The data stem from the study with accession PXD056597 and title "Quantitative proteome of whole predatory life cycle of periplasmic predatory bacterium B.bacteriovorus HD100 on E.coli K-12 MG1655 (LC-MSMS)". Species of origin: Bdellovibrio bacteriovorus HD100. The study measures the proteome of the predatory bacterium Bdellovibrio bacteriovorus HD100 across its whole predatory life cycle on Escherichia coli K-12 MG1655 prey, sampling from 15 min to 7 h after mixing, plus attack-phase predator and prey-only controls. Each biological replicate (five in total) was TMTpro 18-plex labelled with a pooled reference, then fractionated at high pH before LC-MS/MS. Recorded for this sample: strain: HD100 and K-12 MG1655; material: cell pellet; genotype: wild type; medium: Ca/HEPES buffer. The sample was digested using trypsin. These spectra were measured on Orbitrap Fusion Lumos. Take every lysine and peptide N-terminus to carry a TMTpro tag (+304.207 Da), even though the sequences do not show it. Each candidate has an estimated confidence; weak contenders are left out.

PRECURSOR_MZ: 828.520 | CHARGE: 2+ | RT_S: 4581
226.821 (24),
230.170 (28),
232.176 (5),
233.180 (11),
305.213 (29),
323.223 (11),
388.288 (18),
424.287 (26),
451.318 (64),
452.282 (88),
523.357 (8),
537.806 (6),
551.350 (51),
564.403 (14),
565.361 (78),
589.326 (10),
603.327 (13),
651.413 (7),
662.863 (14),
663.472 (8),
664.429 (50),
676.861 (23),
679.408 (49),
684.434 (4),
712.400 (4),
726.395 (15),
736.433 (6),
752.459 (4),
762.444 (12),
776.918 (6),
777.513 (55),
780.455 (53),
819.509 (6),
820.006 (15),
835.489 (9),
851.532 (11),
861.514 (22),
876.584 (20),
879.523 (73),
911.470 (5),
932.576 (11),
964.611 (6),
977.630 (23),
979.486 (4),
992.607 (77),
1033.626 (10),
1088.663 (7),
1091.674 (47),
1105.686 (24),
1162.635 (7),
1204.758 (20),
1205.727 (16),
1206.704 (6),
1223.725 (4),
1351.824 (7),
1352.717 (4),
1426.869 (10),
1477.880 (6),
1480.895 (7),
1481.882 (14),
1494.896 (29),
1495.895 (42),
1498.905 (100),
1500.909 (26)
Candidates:
#1 FVQTVLVNK 99%
Elemental formula: C65[13C]14H132N14[15N]4O19
Theoretical neutral mass: 1655.0267 Da
Matched intensity: 64%
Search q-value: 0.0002
Organism: Bdellovibrio bacteriovorus
Identified fragments: 305.213 is whole tag, 424.287 is a(1), 451.318 is y(1), 452.282 is b(1), 523.357 is a(2), 551.350 is b(2), 565.361 is y(2), 651.413 is a(3), 664.429 is y(3), 679.408 is b(3), 752.459 is a(4), 762.444 is b(4)-H2O, 777.513 is y(4), 780.455 is b(4), 819.509 is precursor-H2O++, 820.006 is precursor-NH3++, 851.532 is a(5), 861.514 is b(5)-H2O, 876.584 is y(5), 879.523 is b(5), 964.611 is a(6), 977.630 is y(6), 992.607 is b(6), 1088.663 is y(7)-NH3, 1091.674 is b(7), 1105.686 is y(7), 1204.758 is y(8), 1205.727 is b(8)